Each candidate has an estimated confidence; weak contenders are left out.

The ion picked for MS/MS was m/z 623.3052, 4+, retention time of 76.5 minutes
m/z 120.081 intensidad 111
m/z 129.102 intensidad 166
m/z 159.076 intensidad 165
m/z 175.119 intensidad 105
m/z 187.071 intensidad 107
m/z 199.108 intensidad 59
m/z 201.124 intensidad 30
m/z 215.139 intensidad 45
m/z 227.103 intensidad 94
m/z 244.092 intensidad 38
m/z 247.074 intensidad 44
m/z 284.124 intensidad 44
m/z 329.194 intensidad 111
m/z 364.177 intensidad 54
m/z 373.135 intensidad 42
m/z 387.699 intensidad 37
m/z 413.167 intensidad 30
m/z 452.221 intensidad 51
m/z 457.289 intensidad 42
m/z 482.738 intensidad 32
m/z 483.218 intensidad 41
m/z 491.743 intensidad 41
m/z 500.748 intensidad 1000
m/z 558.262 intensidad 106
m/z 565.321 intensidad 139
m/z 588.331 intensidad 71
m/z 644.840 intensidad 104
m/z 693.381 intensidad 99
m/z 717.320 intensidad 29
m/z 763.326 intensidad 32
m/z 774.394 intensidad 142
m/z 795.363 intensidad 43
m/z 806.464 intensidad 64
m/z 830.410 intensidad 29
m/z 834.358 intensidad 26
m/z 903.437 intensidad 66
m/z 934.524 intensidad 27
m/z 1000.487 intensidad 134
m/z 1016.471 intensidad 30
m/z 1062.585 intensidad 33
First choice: N(deam)AGEIGEMKDGVPEGAQLQGPVHR, 0.90
Mods: deamidation on N1; Chemical formula: C104H168N32O37S; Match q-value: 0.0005; From protein: Isoform 2 of Y-box-binding protein 3 (YBX3, P16989-2); Species: Homo sapiens; Neutral mass: 2489.192 Da; Order not fixed by the main ion series: N1-A2, I5-V12, P13-E14, G15-A16, G20-H23
Peak labels: {"159.076": "a2", "175.119": "y1", "187.071": "b2", "244.092": "b3", "284.124": "internal PEG", "373.135": "b4", "483.218": "internal PEGAQ", "565.321": "y5", "644.840": "y12(2+)", "693.381": "y6", "806.464": "y7", "834.358": "b17-17(2+)", "934.524": "y8", "1062.585": "y10"}

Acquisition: The sample derives from Homo sapiens. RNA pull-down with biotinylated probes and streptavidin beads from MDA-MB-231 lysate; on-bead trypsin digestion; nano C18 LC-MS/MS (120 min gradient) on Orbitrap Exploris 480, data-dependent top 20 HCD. Recorded for this sample: strain: MDA-MB-231; material: cell lysate; extract: RNA pull-down with biotinylated antisense probe, on-bead tryptic digest. Proteins were proteolysed with trypsin. Fragmentation: HCD; instrument: Orbitrap Exploris 480.